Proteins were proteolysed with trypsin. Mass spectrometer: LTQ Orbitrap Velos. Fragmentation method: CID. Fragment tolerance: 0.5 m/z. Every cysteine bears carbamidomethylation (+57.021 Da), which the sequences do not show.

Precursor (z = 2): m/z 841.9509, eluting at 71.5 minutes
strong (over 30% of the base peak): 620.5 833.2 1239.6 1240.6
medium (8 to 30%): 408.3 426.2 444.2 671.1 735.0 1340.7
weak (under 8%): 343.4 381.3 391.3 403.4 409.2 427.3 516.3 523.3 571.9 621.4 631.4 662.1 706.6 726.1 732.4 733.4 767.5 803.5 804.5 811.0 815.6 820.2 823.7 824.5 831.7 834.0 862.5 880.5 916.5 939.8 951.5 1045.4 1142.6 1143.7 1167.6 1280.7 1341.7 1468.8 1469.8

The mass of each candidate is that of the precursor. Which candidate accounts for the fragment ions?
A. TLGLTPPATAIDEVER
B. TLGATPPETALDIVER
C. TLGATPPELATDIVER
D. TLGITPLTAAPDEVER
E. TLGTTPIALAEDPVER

Answer: C
Looking at matched b and y ions, we get 6 for A, 22 for B, 24 for C, 7 for D and 7 for E.

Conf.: very high, 99%
Fragment annotation:
| m/z | ion |
|---|---|
| 1239.6 | y11 |
| 620.5 | y11²⁺ |
| 833.2 | prec-H2O²⁺ |
| 1240.6 | y11+i |
| 671.1 | y12²⁺ |
| 735.0 | y14²⁺ |
| 1340.7 | y12 |
| 426.2 | b5-H2O |
| 444.2 | b5 |
| 726.1 | y14-H2O²⁺ |
| 1142.6 | y10 |
| 1341.7 | y12+i |
| 803.5 | y7 |
| 732.4 | y6 |
| 1143.7 | y10+i |
| 916.5 | y8 |
| 516.3 | y4 |
| 1468.8 | y14 |
| 880.5 | b9 |
| 804.5 | y7+i |
| 631.4 | y5 |
| 951.5 | b10 |
| 1167.6 | b12 |
| 427.3 | b5-H2O+i |
| 1280.7 | b13 |
| 1469.8 | y14+i |
| 733.4 | y6+i |